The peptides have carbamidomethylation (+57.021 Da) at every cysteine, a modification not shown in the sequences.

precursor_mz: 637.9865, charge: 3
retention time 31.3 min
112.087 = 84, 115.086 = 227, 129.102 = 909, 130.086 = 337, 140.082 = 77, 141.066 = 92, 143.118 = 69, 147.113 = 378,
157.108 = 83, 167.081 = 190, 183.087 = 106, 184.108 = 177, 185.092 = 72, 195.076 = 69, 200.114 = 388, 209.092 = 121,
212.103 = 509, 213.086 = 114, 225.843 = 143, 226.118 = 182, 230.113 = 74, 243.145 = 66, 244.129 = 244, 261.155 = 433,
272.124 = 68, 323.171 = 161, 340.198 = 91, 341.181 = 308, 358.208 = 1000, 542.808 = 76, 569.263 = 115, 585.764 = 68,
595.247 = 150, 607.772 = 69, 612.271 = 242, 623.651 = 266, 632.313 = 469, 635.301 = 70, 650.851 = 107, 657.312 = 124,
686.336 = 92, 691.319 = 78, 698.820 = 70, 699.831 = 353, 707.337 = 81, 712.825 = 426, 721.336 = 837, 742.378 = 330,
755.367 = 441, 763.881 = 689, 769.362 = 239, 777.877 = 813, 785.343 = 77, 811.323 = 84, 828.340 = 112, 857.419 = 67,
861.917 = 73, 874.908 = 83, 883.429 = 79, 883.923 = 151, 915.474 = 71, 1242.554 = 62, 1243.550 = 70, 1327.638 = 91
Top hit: (carb)-RPAEDTDRETVAGIPNK
Confidence in the match: likely
Alternative assignments: none
Fragment ions: 147.113 [y1] | 261.155 [y2] | 358.208 [y3] | 542.808 [y10 2+] | 650.851 [y12 2+] | 200.114 [b1] | 612.271 [b5] | 828.340 [b7] | 607.772 [b10 2+] | 657.312 [b11 2+] | 721.336 [b13 2+] | 777.877 [b14 2+] | 883.429 [b16 2+] | 129.102 [y1-H2O] | 130.086 [y1-NH3] | 243.145 [y2-H2O] | 244.129 [y2-NH3] | 340.198 [y3-H2O] | 341.181 [y3-NH3] | 763.881 [y14-H2O 2+] | 140.082 [b2-H2O 2+] | 595.247 [b5-NH3] | 811.323 [b7-NH3] | 712.825 [b13-NH3 2+] | 769.362 [b14-NH3 2+] | 874.908 [b16-NH3 2+] | 632.313 [p-NH3 3+] | 184.108 [int PN-CO] | 212.103 [int PN] | 112.087 [imm R-NH3]

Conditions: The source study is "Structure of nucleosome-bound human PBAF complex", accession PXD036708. Organism: Homo sapiens. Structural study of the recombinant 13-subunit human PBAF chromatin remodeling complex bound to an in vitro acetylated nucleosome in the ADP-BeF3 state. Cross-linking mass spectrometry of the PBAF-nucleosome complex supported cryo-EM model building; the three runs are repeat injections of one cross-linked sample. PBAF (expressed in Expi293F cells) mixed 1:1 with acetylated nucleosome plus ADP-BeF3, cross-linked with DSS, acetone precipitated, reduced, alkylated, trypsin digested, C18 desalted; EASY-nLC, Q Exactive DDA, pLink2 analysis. The enzyme used for digestion was trypsin. Spectra were recorded on Q Exactive using HCD fragmentation.